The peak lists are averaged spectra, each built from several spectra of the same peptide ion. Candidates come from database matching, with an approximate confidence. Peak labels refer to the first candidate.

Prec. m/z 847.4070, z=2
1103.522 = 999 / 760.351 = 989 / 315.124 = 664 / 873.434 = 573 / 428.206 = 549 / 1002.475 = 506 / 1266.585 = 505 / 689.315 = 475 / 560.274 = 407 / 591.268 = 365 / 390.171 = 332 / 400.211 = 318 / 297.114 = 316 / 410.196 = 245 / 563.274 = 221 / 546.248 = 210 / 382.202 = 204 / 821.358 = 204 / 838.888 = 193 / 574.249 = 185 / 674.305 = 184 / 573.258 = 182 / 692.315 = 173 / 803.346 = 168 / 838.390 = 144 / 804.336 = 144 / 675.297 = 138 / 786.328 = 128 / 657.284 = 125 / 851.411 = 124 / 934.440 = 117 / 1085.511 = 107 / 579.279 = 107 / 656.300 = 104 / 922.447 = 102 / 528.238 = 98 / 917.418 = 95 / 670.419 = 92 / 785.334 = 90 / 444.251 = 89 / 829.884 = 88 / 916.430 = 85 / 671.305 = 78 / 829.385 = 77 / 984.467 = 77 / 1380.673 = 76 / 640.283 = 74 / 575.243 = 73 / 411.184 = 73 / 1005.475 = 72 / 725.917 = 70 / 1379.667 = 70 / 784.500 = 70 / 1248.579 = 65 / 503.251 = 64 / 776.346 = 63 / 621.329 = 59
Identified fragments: 1103.522 -> y10, 760.351 -> y7, 315.124 -> b3, 873.434 -> y8, 428.206 -> b4, 1002.475 -> y9, 1266.585 -> y11, 689.315 -> y6, 560.274 -> y5, 591.268 -> b5, 390.171 -> y3, 400.211 -> a4, 297.114 -> b3-H2O, 410.196 -> b4-H2O, 563.274 -> a5, 821.358 -> b7, 838.888 -> precursor-NH3²⁺, 674.305 -> b6-H2O, 573.258 -> b5-H2O, 692.315 -> b6, 803.346 -> b7-H2O, 838.390 -> precursor-H2O²⁺, 804.336 -> b7-NH3, 675.297 -> b6-H2O isotope, 934.440 -> b8, 1085.511 -> y10-H2O, 917.418 -> b8-NH3, 916.430 -> b8-H2O, 671.305 -> y6-H2O, 984.467 -> y9-H2O, 1380.673 -> y12 isotope, 411.184 -> b4-NH3, 1005.475 -> b9, 1379.667 -> y12, 1248.579 -> y11-H2O, 503.251 -> y4
Plausible peptides:
#1 EANLYTEIAEGIHAY (0.99)
PTMs: none
Theoretical neutral mass: 1692.7995 Da
Explained intensity: 82%
Cleavages seen: 10 of 14
Residues the ladder does not order: E1-N3, H13-Y15

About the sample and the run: organism=Zea mays. Fragmentation by CID.